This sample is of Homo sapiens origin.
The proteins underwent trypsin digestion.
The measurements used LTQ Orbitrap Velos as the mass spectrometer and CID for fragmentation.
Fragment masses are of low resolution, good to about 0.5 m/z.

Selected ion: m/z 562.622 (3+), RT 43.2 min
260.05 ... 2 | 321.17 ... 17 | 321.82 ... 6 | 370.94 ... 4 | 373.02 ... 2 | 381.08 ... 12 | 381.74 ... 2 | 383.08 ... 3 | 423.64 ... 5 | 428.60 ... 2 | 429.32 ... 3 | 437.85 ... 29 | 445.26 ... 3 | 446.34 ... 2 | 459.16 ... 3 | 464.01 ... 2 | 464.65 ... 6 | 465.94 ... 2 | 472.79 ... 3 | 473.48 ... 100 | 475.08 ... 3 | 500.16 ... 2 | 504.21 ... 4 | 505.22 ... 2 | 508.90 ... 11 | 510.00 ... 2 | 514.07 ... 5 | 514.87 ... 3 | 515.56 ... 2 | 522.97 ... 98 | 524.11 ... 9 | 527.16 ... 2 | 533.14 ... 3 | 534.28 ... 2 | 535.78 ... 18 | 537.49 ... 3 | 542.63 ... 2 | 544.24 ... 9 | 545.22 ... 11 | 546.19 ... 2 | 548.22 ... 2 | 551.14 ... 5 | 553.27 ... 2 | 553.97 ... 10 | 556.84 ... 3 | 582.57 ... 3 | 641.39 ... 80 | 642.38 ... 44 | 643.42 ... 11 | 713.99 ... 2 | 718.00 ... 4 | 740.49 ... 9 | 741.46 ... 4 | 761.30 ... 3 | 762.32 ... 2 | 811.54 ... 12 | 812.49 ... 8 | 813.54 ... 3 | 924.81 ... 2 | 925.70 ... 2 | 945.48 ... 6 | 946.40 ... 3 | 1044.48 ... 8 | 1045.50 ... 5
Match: NHDHQEIAVPVAN(deam)LK (65%); NHDHQ(deam)EIAVPVANLK (15%); N(deam)HDHQEIAVPVANLK (5%)
Too few site-determining ions to place the modification firmly.
From protein: Nucleoplasmin-3 (NPM3, O75607)
Taxon: Homo sapiens
Observed mass: 1684.844 Da
Peak annotations under the best match: b8²⁺ 473.48 | b9²⁺ 522.97 | y6 642.38 | b7²⁺ 437.85 | b6²⁺ 381.08 | y5 545.22 | y6 M+1 643.42 | b9 1044.48 | y6²⁺ 321.82 | b8 945.48 | b9 M+1 1045.50 | b4 504.21 | y13²⁺ 718.00 | b6 761.30 | b8 M+1 946.40 | b13²⁺ 713.99 | b4 M+1 505.22 | b6 M+1 762.32 | y5 M+1 546.19